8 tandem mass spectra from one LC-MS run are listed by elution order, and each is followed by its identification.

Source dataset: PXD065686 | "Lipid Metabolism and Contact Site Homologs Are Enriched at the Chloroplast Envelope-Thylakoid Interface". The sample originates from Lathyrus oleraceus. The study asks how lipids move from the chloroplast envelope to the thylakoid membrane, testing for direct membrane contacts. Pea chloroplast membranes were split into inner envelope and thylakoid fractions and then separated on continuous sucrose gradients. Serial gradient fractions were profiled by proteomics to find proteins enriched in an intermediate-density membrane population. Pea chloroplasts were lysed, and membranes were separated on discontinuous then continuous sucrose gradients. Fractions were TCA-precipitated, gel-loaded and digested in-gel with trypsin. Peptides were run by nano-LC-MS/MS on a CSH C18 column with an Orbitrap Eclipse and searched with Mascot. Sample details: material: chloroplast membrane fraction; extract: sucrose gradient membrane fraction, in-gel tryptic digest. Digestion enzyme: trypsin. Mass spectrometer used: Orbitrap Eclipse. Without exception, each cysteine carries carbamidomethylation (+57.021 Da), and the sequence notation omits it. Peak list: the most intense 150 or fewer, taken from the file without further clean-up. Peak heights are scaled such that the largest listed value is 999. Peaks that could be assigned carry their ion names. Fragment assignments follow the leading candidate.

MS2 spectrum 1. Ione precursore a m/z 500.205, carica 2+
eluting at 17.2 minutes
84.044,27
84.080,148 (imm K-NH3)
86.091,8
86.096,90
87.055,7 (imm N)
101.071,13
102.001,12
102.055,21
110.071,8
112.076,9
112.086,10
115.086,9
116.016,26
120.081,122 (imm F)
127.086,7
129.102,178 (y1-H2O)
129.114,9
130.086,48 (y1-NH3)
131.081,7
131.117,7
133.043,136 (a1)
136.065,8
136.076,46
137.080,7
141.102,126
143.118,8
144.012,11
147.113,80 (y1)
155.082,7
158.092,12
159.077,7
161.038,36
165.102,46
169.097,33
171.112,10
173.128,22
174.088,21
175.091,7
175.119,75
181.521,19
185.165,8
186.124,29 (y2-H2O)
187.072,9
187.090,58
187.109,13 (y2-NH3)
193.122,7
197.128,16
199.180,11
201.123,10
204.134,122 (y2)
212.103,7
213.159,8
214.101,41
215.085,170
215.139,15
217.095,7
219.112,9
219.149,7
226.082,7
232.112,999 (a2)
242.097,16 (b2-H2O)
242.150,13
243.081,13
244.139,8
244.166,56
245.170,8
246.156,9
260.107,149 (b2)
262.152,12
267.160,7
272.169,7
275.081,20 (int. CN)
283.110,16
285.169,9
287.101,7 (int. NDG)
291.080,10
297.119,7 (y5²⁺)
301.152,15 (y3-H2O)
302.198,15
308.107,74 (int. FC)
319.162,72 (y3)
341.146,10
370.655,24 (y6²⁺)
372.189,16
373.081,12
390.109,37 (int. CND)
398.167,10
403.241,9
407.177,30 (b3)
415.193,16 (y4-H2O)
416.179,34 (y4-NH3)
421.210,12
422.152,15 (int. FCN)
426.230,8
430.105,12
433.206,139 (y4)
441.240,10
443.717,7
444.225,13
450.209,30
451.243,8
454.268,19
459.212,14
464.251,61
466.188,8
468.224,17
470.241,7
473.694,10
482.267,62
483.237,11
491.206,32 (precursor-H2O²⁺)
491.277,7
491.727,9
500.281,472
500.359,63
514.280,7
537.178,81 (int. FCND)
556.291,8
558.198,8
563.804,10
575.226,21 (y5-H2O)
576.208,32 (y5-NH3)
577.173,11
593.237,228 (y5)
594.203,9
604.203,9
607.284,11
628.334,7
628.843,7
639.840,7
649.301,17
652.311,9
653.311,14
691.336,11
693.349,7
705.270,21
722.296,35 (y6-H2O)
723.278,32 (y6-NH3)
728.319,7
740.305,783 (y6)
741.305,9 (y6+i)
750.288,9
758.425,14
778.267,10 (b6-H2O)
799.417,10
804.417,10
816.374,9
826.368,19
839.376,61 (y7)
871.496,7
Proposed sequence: CVFCNDGK - firm, 99%
PTMs: only the fixed ones
Intensity explained: 61%
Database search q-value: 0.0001
Source protein: Uncharacterized protein (KIW84_020773, A0A9D4Y6F3)
Measured neutral mass: 998.395 Da

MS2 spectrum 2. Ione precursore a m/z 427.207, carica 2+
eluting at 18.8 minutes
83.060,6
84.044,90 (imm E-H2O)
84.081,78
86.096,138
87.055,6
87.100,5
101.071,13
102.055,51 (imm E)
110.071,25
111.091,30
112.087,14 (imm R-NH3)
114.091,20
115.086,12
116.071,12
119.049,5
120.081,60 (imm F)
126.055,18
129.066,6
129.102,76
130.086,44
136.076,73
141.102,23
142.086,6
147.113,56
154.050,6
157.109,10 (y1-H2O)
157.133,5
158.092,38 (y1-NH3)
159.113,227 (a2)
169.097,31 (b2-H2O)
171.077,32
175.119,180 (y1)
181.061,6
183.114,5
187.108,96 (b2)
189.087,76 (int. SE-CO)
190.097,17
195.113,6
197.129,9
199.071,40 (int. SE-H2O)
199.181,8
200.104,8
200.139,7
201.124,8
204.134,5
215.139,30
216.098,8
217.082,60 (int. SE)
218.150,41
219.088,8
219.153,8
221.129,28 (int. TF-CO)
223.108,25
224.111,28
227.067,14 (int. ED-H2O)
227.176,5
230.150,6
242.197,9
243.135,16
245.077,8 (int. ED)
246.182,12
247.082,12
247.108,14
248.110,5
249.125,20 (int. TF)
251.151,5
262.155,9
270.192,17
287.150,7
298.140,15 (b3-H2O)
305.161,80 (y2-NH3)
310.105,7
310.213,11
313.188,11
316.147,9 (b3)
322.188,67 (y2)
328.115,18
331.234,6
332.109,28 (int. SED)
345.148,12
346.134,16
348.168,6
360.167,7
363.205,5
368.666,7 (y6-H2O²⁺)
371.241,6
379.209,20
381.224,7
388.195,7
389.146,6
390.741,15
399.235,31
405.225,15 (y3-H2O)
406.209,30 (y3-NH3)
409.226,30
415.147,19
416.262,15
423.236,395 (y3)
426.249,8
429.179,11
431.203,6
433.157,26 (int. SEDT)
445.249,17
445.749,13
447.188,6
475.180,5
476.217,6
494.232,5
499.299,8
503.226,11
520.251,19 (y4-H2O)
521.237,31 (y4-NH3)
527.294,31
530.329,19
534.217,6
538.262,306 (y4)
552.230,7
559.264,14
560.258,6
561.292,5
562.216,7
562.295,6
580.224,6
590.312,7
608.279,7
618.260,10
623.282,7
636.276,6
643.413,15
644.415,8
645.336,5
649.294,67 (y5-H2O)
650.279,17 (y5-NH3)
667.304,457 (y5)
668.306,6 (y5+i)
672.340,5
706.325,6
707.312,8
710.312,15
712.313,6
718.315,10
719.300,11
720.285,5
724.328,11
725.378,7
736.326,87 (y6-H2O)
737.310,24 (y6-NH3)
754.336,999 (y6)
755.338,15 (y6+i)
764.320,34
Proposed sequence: VSEDTFR - firm, 99%
PTMs: none
Intensity explained: 69%
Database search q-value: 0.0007
Source protein: Uncharacterized protein (KIW84_062968, A0A9D4W8E9)
Measured neutral mass: 852.399 Da

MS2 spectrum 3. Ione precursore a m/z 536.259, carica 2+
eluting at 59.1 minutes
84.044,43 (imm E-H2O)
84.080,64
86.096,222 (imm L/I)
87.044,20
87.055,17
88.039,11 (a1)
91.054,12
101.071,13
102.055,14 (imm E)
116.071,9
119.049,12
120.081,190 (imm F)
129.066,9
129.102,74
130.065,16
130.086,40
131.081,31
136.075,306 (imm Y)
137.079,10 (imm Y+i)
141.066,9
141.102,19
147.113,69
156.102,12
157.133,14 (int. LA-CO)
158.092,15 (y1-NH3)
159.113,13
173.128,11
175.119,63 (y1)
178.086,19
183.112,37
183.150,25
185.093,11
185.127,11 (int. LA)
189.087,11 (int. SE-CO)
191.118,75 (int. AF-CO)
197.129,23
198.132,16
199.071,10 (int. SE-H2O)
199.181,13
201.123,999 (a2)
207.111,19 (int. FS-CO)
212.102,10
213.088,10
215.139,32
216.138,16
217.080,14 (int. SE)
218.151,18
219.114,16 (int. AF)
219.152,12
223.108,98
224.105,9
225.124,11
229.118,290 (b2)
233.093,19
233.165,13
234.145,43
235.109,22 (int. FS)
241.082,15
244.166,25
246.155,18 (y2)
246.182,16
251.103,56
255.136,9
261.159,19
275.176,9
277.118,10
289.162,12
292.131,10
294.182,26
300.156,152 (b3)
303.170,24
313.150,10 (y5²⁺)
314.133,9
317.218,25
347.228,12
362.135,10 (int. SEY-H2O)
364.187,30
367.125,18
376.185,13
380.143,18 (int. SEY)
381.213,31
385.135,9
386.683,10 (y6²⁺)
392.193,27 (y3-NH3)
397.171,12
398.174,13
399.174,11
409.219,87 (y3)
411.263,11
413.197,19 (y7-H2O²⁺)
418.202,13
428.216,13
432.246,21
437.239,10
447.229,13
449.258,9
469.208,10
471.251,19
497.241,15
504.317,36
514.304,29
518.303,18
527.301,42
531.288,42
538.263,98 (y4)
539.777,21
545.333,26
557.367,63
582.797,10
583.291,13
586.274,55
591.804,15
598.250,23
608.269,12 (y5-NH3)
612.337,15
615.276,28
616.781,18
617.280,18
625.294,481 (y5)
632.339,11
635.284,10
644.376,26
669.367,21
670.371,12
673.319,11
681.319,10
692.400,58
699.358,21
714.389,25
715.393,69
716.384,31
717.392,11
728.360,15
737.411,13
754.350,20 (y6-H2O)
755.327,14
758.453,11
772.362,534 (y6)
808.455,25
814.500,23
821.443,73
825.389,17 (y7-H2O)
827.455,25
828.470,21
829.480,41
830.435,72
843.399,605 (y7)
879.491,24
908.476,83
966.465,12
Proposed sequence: DLAFSEYAR - firm, 99%
PTMs: none
Intensity explained: 63%
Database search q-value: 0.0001
Source protein: Uncharacterized protein (KIW84_071256, A0A9D4VIB0)
Measured neutral mass: 1070.503 Da
Likely interfering peptide: GAIDAIIENR (2+), giving 129.066 is b2 | 289.162 is y2 | 418.202 is y3 | 428.216 is b5 | 531.288 is y4 | 644.376 is y5 | 830.435 is y7

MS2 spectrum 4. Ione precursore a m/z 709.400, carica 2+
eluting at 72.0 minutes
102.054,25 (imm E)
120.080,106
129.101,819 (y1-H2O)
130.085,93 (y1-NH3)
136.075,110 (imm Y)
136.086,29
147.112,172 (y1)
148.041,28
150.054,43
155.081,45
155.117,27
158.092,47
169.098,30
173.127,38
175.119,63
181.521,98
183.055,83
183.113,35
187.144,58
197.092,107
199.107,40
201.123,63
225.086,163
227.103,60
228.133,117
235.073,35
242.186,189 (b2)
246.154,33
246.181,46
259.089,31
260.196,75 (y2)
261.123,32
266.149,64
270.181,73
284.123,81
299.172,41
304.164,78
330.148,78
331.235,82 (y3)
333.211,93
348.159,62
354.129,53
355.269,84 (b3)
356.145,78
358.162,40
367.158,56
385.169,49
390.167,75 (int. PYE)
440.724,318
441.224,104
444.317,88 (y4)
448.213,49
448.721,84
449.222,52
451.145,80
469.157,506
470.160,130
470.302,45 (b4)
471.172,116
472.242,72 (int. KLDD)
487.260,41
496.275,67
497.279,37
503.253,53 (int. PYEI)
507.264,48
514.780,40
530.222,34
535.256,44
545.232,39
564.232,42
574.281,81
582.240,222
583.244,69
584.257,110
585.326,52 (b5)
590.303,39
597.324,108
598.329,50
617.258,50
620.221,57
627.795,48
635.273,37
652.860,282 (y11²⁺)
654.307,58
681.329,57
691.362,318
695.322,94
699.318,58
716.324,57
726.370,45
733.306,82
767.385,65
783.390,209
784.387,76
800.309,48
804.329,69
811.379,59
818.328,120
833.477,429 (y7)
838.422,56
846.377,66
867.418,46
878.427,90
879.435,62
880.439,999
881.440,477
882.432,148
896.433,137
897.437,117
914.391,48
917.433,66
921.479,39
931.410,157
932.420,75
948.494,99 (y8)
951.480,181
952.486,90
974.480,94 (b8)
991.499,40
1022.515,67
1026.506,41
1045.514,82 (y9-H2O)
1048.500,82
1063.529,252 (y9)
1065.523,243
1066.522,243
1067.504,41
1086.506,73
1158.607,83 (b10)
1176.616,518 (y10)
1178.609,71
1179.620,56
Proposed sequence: IKLDDPYEIALK - firm, 99%
PTMs: none
Intensity explained: 27%
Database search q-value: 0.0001
Source protein: J domain-containing protein (KIW84_076178, A0A9D4VXD5)
Measured neutral mass: 1416.785 Da

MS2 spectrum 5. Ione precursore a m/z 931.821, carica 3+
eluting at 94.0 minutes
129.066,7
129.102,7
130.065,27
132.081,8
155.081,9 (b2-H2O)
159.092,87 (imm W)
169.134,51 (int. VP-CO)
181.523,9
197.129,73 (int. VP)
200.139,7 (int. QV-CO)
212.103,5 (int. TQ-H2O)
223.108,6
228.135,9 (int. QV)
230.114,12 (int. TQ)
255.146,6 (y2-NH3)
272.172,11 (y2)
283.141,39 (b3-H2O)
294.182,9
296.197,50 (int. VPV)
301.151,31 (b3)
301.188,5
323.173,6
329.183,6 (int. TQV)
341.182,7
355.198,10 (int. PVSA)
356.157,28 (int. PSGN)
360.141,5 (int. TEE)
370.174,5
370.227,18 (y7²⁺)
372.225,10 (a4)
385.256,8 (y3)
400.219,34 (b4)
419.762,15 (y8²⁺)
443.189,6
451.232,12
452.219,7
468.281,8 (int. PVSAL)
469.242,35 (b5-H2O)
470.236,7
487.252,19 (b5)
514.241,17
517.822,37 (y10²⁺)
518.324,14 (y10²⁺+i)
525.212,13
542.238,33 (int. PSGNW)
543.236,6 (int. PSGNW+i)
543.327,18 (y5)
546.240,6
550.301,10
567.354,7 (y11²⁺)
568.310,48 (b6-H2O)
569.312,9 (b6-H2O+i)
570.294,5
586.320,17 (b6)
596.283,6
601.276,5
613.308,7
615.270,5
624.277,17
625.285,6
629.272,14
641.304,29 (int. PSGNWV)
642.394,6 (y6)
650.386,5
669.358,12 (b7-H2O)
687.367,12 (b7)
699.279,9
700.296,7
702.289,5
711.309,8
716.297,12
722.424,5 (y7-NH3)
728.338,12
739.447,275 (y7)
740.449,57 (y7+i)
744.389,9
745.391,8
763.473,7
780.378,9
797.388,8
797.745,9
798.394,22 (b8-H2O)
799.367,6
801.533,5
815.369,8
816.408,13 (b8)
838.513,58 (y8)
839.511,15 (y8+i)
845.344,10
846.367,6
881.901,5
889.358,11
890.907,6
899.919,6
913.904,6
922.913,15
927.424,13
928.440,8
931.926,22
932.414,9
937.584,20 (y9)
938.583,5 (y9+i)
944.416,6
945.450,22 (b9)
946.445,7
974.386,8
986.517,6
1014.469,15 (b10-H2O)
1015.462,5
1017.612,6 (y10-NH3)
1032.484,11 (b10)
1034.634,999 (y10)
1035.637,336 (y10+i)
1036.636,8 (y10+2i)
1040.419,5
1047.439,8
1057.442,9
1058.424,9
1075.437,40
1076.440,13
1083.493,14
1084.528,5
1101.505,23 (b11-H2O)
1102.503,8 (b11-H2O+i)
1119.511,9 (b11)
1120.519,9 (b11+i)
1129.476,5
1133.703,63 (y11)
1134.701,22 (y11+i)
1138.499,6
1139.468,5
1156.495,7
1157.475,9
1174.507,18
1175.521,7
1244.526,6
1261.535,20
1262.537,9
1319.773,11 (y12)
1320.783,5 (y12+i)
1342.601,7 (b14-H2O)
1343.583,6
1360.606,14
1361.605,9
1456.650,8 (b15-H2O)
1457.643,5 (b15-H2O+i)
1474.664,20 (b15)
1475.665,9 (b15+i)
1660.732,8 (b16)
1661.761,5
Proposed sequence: ATQVSVTEESSPSGNWVPVVPVSALPR - firm, 99%
PTMs: none
Intensity explained: 80%
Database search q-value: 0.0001
Source protein: Rieske domain-containing protein (KIW84_025467, A0A9D5BDL3)
Measured neutral mass: 2792.441 Da

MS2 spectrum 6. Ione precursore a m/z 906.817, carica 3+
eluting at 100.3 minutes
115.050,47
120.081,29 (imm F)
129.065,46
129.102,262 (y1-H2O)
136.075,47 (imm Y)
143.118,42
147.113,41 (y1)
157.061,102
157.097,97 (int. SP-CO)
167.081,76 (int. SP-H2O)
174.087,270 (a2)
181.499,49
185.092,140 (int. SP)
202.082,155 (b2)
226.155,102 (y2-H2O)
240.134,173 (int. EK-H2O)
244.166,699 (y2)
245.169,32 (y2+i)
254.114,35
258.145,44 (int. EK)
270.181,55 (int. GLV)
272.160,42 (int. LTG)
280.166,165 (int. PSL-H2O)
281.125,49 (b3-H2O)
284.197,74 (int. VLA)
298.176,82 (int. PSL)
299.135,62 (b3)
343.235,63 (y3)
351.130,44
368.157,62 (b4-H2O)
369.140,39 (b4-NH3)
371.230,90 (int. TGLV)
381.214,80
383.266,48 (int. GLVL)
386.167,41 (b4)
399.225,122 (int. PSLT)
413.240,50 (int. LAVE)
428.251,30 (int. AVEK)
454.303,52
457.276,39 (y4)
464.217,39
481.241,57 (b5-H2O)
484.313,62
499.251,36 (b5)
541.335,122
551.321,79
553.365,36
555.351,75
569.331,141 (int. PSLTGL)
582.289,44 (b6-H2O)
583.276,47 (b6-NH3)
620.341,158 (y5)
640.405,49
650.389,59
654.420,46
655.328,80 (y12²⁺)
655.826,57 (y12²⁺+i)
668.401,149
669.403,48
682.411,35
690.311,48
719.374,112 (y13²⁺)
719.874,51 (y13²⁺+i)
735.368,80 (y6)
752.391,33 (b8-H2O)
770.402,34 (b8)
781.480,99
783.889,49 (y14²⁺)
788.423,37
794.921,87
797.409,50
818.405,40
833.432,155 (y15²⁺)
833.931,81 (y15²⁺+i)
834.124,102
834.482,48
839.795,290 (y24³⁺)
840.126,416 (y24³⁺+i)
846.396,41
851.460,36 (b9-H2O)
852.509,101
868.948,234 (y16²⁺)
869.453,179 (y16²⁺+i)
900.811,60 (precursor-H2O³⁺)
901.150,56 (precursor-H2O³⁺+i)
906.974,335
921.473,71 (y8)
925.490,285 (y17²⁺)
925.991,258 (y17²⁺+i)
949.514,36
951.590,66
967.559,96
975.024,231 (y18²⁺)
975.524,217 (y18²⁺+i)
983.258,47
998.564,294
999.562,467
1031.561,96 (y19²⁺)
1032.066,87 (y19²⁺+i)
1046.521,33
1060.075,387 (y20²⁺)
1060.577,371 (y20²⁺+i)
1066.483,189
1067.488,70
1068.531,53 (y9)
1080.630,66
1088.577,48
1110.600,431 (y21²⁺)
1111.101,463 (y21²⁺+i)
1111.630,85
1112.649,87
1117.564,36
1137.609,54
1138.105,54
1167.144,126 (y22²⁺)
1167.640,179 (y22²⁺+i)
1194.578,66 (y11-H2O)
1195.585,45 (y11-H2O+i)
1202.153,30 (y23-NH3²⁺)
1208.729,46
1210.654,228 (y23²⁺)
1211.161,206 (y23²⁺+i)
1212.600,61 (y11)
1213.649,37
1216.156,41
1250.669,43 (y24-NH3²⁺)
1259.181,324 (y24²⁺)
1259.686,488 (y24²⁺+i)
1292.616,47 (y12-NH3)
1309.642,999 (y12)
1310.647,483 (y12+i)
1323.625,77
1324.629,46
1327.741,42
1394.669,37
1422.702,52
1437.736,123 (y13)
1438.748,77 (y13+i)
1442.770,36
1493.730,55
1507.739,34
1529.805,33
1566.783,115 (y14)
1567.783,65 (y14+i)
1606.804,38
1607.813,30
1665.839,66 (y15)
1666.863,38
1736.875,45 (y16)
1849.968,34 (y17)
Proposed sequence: NSPSLTGLVLAVEKPGSFSVDYNVPK - firm, 99%
PTMs: none
Intensity explained: 73%
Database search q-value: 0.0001
Source protein: Outer envelope pore protein 24, chloroplastic (OEP24, O49929)
Measured neutral mass: 2717.429 Da

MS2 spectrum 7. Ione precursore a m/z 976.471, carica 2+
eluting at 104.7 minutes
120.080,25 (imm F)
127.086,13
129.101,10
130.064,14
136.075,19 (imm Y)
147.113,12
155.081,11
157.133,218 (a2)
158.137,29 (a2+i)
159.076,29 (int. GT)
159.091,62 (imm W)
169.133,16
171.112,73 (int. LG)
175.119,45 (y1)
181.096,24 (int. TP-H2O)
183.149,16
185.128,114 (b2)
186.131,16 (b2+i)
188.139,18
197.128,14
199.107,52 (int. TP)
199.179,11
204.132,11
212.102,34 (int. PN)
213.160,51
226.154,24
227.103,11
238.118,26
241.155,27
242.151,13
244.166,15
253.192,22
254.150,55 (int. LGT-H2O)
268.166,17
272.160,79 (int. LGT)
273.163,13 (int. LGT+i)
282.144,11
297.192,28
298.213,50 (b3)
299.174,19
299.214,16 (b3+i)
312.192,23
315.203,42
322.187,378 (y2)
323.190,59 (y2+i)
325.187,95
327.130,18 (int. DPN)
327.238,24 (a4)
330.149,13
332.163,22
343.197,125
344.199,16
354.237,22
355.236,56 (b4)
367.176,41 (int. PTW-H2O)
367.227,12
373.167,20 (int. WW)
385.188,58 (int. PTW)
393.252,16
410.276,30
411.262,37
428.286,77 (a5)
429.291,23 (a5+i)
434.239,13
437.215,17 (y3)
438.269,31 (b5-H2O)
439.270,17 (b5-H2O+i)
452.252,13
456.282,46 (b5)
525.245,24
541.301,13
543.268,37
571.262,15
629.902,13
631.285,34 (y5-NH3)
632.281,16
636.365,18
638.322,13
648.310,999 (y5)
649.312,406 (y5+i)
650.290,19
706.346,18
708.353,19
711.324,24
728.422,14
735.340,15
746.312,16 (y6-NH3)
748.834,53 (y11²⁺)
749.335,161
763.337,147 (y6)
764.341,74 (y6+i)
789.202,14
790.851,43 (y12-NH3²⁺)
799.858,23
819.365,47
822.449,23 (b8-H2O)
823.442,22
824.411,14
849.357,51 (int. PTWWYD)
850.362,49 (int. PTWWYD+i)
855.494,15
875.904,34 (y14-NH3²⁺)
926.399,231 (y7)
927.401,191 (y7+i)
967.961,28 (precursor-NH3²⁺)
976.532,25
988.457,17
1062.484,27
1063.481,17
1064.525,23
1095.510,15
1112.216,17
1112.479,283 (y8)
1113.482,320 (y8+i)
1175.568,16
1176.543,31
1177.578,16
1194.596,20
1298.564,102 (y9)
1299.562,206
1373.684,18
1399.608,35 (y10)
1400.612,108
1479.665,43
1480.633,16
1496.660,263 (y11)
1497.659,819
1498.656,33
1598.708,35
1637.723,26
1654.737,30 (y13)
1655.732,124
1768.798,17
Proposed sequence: AILGTPTWWYDPNDFR - firm, 99%
PTMs: none
Intensity explained: 63%
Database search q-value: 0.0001
Source protein: Uncharacterized protein (KIW84_061211, A0A9D5A426)
Measured neutral mass: 1950.927 Da

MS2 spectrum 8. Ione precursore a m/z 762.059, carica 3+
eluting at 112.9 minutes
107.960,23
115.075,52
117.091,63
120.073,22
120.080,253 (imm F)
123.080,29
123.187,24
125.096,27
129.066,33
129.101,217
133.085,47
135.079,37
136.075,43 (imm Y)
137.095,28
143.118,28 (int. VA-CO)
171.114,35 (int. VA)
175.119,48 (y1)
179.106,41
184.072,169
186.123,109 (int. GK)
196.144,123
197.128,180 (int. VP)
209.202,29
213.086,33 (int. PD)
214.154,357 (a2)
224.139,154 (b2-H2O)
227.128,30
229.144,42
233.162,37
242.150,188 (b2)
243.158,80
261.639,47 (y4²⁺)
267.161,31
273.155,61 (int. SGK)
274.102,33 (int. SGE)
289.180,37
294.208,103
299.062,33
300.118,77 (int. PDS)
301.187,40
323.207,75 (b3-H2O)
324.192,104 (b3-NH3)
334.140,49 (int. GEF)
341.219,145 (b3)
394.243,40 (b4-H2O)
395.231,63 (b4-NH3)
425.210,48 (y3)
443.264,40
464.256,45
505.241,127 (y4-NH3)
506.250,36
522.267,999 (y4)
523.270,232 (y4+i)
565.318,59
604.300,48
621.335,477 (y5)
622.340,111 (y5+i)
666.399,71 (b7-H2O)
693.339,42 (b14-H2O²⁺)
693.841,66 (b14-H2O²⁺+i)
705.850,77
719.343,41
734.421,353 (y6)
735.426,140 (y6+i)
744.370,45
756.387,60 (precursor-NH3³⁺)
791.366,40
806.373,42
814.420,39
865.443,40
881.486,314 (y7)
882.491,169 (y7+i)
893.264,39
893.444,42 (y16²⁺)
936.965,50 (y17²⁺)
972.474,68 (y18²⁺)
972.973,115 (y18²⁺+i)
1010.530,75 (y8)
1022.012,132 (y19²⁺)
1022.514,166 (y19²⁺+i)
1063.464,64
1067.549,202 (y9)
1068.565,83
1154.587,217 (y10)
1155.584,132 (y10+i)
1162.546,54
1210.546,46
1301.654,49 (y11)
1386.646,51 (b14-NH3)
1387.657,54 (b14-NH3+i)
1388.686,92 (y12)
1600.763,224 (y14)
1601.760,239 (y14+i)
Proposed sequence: QLVASGKPDSFSGEFLVPSYR - firm, 99%
PTMs: none
Intensity explained: 76%
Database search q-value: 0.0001
Measured neutral mass: 2283.155 Da